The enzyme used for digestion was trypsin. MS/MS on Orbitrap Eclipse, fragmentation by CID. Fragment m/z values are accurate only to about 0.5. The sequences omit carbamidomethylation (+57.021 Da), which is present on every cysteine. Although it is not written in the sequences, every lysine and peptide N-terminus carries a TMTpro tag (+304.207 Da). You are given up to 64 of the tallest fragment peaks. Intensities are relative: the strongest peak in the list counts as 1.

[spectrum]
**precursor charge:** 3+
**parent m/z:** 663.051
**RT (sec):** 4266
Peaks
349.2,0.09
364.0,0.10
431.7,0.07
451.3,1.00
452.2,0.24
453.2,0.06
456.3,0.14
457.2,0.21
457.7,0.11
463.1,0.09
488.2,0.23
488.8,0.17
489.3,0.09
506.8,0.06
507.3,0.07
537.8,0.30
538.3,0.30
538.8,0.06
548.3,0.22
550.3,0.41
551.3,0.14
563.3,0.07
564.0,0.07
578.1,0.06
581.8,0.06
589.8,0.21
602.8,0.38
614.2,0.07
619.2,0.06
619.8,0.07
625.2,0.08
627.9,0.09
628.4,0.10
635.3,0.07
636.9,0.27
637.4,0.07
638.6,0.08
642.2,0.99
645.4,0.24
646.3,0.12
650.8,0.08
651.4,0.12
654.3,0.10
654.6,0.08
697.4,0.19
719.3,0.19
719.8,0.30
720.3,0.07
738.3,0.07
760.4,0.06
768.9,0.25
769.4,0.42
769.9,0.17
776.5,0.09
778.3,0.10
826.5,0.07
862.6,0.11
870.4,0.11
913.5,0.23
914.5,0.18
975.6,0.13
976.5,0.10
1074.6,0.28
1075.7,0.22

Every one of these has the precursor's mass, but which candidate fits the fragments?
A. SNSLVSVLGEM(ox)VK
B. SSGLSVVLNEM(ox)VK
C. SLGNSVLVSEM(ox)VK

Candidate C, SLGNSVLVSEM(ox)VK.

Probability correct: 0.99
What each peak is: 349.2 y3++, 431.7 b6++, 451.3 y1, 452.2 y1 iso1, 457.2 y5++, 488.2 b7++, 507.3 y6++, 537.8 b8++, 550.3 y2, 551.3 y2 iso1, 563.3 y7++, 636.9 b10-H2O++, 697.4 y3, 719.8 b11++, 769.4 b12++, 826.5 y4, 862.6 b6, 913.5 y5, 975.6 b7, 976.5 b7 iso1, 1074.6 b8, 1075.7 b8 iso1